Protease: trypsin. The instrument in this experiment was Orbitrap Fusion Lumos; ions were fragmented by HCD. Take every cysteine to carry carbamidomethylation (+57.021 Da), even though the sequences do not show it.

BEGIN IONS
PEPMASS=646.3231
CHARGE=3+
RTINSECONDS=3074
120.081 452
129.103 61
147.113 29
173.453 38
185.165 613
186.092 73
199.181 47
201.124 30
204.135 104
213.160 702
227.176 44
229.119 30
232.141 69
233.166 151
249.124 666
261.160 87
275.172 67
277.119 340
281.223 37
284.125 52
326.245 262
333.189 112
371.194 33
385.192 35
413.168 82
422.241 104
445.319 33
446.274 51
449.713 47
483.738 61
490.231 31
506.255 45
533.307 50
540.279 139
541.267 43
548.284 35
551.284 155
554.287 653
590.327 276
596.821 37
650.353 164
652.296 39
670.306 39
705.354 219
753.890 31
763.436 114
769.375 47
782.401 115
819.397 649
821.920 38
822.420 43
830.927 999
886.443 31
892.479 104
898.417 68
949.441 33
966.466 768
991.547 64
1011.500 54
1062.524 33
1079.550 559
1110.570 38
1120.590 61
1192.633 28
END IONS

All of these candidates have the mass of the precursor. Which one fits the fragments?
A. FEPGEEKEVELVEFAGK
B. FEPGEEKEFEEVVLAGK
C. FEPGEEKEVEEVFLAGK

A.

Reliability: 99%
Peak assignments: 830.927 [y15(2+)], 249.124 [a2], 554.287 [y15(3+)], 120.081 [F immonium], 277.119 [b2], 650.353 [y6], 551.284 [y5], 782.401 [y14(2+)], 763.436 [y7], 204.135 [y2], 892.479 [y8], 422.241 [y4], 413.168 [internal-EPGE], 275.172 [y3], 991.547 [y9], 129.103 [y1-H2O], 1120.590 [y10], 284.125 [internal-EPG], 822.420 [y15-NH3(2+)], 541.267 [internal-PGEEK], 670.306 [internal-PGEEKE], 821.920 [y15-H2O(2+)], 886.443 [y16-H2O(2+)], 753.890 [y13(2+)], 147.113 [y1]
Probable second peptide in the scan: VLLFNDGSITGR [z=2] - 213.160 [b2], 232.141 [y2], 326.245 [b3], 333.189 [y3], 446.274 [y4], 533.307 [y5], 590.327 [y6], 705.354 [y7], 819.397 [y8], 966.466 [y9], 1079.550 [y10], 1192.633 [y11]